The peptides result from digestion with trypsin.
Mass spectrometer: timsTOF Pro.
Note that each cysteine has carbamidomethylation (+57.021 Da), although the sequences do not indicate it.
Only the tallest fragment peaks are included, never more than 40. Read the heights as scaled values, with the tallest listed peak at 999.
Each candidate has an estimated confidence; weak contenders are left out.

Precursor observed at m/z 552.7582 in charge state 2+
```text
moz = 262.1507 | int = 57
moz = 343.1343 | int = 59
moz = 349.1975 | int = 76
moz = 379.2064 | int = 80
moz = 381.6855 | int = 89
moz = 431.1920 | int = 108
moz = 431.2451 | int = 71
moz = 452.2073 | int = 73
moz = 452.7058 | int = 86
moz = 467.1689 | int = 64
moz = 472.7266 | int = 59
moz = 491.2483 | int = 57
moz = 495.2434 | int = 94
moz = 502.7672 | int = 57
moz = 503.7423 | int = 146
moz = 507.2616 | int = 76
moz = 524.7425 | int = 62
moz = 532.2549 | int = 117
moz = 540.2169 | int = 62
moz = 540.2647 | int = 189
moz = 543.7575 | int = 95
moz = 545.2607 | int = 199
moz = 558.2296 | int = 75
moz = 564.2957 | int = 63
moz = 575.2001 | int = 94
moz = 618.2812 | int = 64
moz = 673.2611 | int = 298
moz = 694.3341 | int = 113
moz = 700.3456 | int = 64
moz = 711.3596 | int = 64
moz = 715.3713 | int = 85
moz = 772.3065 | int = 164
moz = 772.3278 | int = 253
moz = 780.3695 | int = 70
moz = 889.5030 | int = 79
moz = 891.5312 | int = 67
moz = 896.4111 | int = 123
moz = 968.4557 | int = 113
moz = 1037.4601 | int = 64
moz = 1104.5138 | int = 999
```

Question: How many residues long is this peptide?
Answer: Residues: 9.

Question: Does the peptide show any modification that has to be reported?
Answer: The answer is no.

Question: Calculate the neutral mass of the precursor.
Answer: That works out to 1103.502 Da: (m/z − 1.00728) × 2.

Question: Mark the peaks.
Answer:
y7	896.4111
b5	558.2296
b6 +D	673.2611
b7 +V	772.3278
b5-H2O	540.2169
p-H2O^2+	543.7575
p	1104.5138

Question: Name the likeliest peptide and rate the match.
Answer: HADSFDVWK, probability 99%

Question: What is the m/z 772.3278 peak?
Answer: The peak at m/z 772.3278 is assigned to b7, which represents the first 7 residues (HADSFDV), charge 1+.